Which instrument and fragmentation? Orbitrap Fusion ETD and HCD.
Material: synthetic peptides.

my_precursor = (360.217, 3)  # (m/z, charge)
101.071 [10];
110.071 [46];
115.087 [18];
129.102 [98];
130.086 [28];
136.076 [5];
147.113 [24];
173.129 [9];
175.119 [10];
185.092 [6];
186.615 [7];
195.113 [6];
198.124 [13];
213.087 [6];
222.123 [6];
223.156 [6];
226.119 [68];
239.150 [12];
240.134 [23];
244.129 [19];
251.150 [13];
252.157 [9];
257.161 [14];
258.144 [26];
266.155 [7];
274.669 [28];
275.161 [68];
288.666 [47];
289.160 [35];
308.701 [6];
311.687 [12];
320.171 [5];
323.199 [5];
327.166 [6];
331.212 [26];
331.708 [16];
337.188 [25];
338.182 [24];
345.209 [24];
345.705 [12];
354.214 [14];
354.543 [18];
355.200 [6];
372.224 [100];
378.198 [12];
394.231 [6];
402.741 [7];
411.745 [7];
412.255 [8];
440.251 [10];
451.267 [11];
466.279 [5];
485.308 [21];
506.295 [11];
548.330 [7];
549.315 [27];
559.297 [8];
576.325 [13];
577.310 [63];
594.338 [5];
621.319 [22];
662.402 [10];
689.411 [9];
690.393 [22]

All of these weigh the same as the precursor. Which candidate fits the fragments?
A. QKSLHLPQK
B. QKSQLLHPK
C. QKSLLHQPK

Choose A, QKSLHLPQK.

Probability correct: 99%
Annotation: y3 = 372.224; y1-H2O = 129.102; int(PQ) = 226.119; b5-NH3 = 577.310; b5-H2O^2+ = 288.666; immonium H = 110.071; b5-NH3^2+ = 289.160; y1-NH3 = 130.086; y2-NH3 = 258.144; int(SLH) = 338.182; y1 = 147.113; b6-H2O^2+ = 345.209; b2-NH3 = 240.134; b6-NH3 = 690.393; y4 = 485.308; prec-NH3^3+ = 354.543; b2 = 257.161; b6^2+ = 354.214; int(PQ-CO) = 198.124; b5-H2O = 576.325; int(LH) = 251.150; b6-H2O^2+ iso1 = 345.705; y5^2+ = 311.687; b2-H2O = 239.150; int(SLHL) = 451.267; a1 = 101.071; b4-NH3 = 440.251; b6-H2O = 689.411; y7^2+ = 411.745; y3^2+ = 186.615; b7^2+ = 402.741; int(LH-CO) = 223.156; b3-NH3 = 327.166; b7-NH3^2+ = 394.231; y3-NH3 = 355.200; b5 = 594.338; int(SLH-H2O) = 320.171; int(KSLH) = 466.279